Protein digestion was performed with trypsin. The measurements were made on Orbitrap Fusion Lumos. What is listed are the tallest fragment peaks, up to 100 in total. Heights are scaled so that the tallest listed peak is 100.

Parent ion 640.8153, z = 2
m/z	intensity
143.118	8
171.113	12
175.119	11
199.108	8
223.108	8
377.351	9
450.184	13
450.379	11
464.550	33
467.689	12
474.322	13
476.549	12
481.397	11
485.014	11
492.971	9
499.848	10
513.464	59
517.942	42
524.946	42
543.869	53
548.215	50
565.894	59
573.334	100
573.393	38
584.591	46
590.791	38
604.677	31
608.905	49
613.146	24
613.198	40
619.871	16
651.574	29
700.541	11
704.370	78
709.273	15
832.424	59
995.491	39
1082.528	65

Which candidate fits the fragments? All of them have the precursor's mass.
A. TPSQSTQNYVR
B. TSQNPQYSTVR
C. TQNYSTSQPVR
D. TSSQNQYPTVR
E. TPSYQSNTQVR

E, sequence TPSYQSNTQVR. Matched b and y ions by option: 4 for A, 1 for B, 1 for C, 1 for D and 6 for E.

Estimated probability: 0.99
Ions assigned: y1 = 175.119, y6 = 704.370, y7 = 832.424, y8 = 995.491, y9 = 1082.528, b2 = 199.108, a2 = 171.113